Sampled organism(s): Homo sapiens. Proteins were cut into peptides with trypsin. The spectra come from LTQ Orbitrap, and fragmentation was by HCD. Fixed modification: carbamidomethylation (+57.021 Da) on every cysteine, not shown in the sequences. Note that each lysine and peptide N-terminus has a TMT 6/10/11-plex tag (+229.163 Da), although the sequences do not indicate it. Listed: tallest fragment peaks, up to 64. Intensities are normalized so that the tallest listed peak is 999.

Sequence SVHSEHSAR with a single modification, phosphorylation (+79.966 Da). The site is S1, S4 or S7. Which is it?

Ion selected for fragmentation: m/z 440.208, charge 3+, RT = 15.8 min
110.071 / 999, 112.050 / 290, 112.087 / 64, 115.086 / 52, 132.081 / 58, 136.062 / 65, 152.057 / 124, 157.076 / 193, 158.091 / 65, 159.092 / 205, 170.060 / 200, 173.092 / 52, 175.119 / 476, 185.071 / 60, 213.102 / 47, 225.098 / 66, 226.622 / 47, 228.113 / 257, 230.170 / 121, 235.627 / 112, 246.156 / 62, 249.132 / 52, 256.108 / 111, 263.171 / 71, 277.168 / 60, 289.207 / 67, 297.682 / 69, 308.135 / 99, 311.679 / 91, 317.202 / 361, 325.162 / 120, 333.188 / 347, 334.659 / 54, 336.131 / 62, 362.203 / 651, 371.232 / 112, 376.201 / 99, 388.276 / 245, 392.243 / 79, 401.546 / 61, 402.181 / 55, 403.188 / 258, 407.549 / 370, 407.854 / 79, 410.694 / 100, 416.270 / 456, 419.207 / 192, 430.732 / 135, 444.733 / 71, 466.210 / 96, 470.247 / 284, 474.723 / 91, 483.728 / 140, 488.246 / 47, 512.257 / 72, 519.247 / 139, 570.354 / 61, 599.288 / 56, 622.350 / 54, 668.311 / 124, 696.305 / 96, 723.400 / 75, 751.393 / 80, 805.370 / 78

Result: site S4, SVHS(ph)EHSAR. Evidence: b3(2+) at 277.168, b1 at 317.202 and b2 at 416.270. Fits S4. Does not fit S1. The fragment evidence, y4(2+) at 235.627, y3 at 333.188 and y4 at 470.247, agrees with S4 but not with S7.

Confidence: very high
Assigned peaks:
110.071,H immonium
112.087,R-17 immonium
158.091,y1-17
175.119,y1
225.098,int. HS
226.622,y4-18(2+)
230.170,whole tag
235.627,y4(2+)
246.156,y2
277.168,b3(2+)
289.207,a1
311.679,b4-98(2+)
317.202,b1
333.188,y3
334.659,y6-98(2+)
376.201,b5-98(2+)
388.276,a2
403.188,y7-98(2+)
407.549,parent-98(3+)
416.270,b2
444.733,b6-98(2+)
470.247,y4
488.246,b7-98(2+)
599.288,y5
622.350,b4-98
668.311,y6-98
751.393,b5-98
805.370,y7-98